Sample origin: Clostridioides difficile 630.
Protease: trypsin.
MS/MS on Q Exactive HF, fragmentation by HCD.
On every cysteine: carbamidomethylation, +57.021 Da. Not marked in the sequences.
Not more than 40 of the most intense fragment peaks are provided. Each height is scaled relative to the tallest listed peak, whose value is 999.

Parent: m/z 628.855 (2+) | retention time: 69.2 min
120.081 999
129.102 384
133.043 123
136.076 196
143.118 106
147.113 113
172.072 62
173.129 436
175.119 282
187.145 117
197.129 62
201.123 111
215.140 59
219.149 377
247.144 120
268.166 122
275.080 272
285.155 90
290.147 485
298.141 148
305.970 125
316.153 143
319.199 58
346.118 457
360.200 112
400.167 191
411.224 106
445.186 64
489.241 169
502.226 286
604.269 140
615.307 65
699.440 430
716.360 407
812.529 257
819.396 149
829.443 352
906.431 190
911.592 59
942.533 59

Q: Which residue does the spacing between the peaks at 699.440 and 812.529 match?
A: The gap amounts to 113.089; the matching residue is leucine or isoleucine (L/I) at residue mass 113.084.

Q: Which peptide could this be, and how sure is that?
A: {"CNAVLPGLIATK": "very strong"}

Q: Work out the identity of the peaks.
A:
- 129.10: y1-H2O
- 133.04: a1
- 147.11: y1
- 268.17: internal LPG
- 275.08: b2
- 285.16: internal NAV
- 319.20: y3
- 346.12: b3
- 445.19: b4
- 699.44: y7
- 812.53: y8
- 911.59: y9

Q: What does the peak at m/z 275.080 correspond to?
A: The ion b2 gives the peak at m/z 275.080; it corresponds to the first 2 residues (CN), charge 1+.

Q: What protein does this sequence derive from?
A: NADP-dependent deshydrogenase (CD630_00650, Q18CF0), residues 183 to 194.

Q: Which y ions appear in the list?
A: y1, y3, y7, y8 and y9.

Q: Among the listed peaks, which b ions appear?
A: b2, b3 and b4.